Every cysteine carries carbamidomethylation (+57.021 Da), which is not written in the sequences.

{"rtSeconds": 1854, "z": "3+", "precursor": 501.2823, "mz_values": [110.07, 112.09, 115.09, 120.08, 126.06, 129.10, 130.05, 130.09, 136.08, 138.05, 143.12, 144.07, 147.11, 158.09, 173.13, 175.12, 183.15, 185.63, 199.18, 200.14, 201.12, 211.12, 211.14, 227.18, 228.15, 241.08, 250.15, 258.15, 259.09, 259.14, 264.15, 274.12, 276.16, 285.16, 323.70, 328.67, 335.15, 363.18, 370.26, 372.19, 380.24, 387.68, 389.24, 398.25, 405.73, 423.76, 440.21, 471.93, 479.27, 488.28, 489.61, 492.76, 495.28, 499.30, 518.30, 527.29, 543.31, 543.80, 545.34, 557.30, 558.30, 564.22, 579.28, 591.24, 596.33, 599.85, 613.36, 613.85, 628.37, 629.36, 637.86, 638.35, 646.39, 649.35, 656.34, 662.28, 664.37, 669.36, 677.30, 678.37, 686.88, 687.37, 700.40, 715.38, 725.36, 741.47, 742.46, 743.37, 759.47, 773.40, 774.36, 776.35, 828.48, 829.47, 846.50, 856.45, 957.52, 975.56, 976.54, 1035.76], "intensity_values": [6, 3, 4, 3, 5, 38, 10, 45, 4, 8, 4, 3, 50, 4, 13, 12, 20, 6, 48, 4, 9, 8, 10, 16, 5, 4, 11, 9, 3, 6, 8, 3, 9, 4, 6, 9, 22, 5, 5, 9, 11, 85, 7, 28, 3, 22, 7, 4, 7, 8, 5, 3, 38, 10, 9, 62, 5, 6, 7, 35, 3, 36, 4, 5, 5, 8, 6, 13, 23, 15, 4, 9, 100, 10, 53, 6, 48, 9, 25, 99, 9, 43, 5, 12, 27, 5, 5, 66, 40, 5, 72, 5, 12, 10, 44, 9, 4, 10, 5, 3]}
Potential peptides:
- ARGLEESITRLEK (almost certain)
Modified residues: none
Molecular formula: C63H112N20O22
Precursor mass error: -0.6 ppm
Organism: Mus musculus
Neutral mass: 1500.825 Da
Residues whose order the peaks leave open: A1-R2
Peak annotations:
112.09 imm(R-NH3)
129.10 y_1-H2O
130.09 y_1-NH3
147.11 y_1
173.13 SI-CO internal
201.12 SI internal
211.12 b_2-NH3
228.15 b_2
241.08 EE-H2O internal
258.15 y_2-H2O
259.09 EE internal
264.15 b_5++
276.16 y_2
285.16 b_3
323.70 y_5++
328.67 b_6++
363.18 b_7-H2O++
370.26 a_4
372.19 b_7++
380.24 y_6++
389.24 y_3
398.25 b_4
423.76 y_7++
479.27 y_8-H2O++
488.28 y_8++
495.28 parent-H2O+++
499.30 a_5
527.29 b_5
545.34 y_4
557.30 b_10++
613.85 b_11++
629.36 y_5-NH3
637.86 y_11++
646.39 y_5
656.34 b_6
669.36 b_12-H2O++
678.37 b_12++
715.38 a_7
725.36 b_7-H2O
741.47 y_6-H2O
743.37 b_7
759.47 y_6
829.47 y_7-NH3
846.50 y_7
856.45 b_8
975.56 y_8

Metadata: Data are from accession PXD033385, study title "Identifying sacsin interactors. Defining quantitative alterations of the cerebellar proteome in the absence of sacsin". The study covers Homo sapiens and Mus musculus. Mouse cerebellum lysed in 8 M urea, in-solution trypsin digestion, label-free nLC-ESI-MS/MS on Orbitrap Exploris 480; sacsin immunoprecipitation eluates from differentiated SH-SY5Y cells analysed on Q Exactive HF. Protein cleavage by trypsin. Fragmentation type: HCD.